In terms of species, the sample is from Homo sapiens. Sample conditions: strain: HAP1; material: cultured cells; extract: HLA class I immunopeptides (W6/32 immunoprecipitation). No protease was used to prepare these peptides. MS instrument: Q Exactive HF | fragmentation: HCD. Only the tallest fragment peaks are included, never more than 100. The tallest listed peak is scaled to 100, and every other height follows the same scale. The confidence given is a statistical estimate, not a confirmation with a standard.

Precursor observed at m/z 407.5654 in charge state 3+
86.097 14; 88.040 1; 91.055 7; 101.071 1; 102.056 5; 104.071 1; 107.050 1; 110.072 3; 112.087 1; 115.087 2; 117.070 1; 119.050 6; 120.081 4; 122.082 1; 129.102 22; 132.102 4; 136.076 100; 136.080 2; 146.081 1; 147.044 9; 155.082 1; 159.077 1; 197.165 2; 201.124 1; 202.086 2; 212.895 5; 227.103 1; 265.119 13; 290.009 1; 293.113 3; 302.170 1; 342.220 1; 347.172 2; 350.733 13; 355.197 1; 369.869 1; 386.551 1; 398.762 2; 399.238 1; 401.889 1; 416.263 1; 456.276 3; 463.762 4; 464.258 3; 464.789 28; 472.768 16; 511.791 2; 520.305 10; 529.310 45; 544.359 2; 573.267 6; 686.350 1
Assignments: 132.102 = y1+ +L, 416.263 = y3+ +QR, 544.359 = y4+ +K, 350.733 = y5++ +R, 464.789 = y7++ +DL, 529.310 = y8++ +E, 293.113 = b2+ +YE, 399.238 = y3-NH3+, 342.220 = y5-NH3++, 398.762 = y6-NH3++, 456.276 = y7-NH3++, 520.305 = y8-H2O++, 265.119 = a2+, 401.889 = parent-NH3+++, 86.097 = Imm-L/I, 88.040 = Imm-D, 101.071 = Imm-Q, 102.056 = Imm-E, 112.087 = Imm-R-NH3, 136.076 = Imm-Y
Assignment: YEDLRKQRL
Probability: 0.99
Modified residues: none | Chemical formula: C53H89N17O16 | Calculated monoisotopic mass: 1219.6673 Da | Explained intensity: 69% | Protein's organism: Homo sapiens | Residues the ladder does not order: D3-L4, Q7-R8